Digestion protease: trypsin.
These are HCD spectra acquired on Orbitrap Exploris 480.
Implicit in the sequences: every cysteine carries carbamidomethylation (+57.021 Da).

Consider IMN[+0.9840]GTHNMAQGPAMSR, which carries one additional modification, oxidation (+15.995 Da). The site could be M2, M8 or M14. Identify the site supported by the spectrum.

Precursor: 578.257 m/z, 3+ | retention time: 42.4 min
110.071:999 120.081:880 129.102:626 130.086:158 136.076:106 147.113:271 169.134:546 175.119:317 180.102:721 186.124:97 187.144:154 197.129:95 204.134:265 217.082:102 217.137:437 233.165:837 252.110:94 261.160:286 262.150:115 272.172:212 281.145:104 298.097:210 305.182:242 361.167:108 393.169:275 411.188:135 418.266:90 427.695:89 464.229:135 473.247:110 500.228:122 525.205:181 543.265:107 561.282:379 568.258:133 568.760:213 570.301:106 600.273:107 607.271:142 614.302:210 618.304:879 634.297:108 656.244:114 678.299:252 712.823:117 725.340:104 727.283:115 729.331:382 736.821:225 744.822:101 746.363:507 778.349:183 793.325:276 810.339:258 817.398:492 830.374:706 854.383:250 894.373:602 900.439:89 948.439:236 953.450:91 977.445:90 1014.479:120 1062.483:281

The observation of b(7)(2+) at 393.169, y(9) at 948.439 and y(10) at 1062.483 is consistent with M2 and inconsistent with M8. On the basis of y(6) at 618.304, y(7) at 746.363 and y(8) at 817.398, the site that fits is M2, not M14. The peptide is IM[+15.9949]N[+0.9840]GTHNMAQGPAMSR, with the modification on M2.

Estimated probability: 95%
Annotated peaks:
m/z 110.07: imm. H
m/z 618.30: y(6)
m/z 746.36: y(7)
m/z 817.40: y(8)
m/z 729.33: y(7)-NH3
m/z 561.28: y(5)
m/z 175.12: y(1)
m/z 1062.48: y(10)
m/z 393.17: b(7)(2+)
m/z 810.34: y(15)(2+)
m/z 948.44: y(9)
m/z 736.82: y(14)(2+)
m/z 464.23: y(4)
m/z 262.15: y(2)
m/z 600.27: y(11)(2+)
m/z 281.15: y(5)(2+)
m/z 197.13: b(2)-CH4SO